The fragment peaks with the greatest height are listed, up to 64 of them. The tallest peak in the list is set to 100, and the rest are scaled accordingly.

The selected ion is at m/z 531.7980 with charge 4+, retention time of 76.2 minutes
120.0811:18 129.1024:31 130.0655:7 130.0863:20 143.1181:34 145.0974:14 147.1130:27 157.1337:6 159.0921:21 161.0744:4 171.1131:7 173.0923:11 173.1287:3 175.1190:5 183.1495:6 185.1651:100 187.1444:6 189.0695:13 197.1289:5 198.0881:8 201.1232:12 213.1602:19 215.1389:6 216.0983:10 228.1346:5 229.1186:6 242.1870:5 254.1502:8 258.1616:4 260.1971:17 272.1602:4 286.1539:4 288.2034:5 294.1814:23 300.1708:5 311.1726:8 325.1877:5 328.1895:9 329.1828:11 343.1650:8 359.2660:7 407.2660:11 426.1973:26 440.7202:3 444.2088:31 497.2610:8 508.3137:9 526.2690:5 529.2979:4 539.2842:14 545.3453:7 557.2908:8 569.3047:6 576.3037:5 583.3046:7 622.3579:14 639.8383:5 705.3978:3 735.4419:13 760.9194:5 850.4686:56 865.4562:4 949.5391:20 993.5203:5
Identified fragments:
147.1130  y1
260.1971  y2
359.2660  y3
545.3453  y4
705.3978  y11(2+)
189.0695  b2
129.1024  y1-18
130.0863  y1-17
242.1870  y2-18
760.9194  y12-17(2+)
161.0744  a2
159.0921  imm W
Possible sequences: {"MGITALQTLDREHIWVLK": "high"}
Modified residues: none; Chemical formula: C96H158N26O26S; Monoisotopic mass: 2123.1561 Da; Error: +3.2 ppm; Share of listed intensity explained: 20%; Bonds covered: 6 of 17; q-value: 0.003

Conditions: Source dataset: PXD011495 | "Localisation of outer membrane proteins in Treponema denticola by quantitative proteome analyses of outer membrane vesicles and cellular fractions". This sample is of Treponema denticola ATCC 35405 origin. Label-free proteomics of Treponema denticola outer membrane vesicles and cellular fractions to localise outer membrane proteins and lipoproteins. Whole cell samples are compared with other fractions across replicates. The sample: strain: ATCC 35405. Proteins were cut into peptides with trypsin. Precursors were fragmented using HCD; instrument: Q Exactive.